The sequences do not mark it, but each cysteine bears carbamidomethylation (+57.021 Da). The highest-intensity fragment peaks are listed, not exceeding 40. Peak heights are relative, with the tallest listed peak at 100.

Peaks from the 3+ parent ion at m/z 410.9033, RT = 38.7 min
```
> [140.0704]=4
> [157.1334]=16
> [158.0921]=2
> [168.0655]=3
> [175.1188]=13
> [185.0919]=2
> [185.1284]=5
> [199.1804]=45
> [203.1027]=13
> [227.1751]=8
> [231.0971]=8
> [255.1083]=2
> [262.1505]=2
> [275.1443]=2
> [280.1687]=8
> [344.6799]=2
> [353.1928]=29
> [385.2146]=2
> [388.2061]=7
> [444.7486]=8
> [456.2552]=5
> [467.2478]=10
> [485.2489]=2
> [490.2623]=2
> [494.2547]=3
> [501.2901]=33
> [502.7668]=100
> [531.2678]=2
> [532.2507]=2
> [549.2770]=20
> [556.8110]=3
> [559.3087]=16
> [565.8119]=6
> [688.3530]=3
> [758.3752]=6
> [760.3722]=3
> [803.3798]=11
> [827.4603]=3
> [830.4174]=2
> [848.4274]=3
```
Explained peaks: {"y(1) +R": 175.12, "y(5)": 549.28, "y(5)^2+": 275.14, "y(6)^2+ +R": 353.19, "y(8)^2+ +ID": 467.25, "y(9)^2+ +A": 502.77, "y(10)^2+ +I": 559.31, "b(2) +LI": 227.18, "y(1)-NH3": 158.09, "y(5)-NH3": 532.25, "y(6)-NH3": 688.35, "y(6)-NH3^2+": 344.68, "y(7)-NH3": 803.38, "y(9)-NH3^2+": 494.25, "a(2)": 199.18, "int IA-CO": 157.13, "int IA": 185.13, "int IDR": 385.21, "int AIDR": 456.26}
Matches:
1. LIAIDRPGYGR (prob. 99%)
Modifications: none
Molecular formula: C55H91N17O15
Monoisotopic mass: 1229.6881 Da
Cleavages seen: 6 of 10

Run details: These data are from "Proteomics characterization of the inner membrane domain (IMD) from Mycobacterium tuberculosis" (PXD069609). The sample originates from Mycobacterium tuberculosis TBR27. Sample details: material: inner membrane domain fraction; medium: Middlebrook 7H9 with OADC. Peptides were generated by digestion with trypsin. The measurements were made on Q Exactive.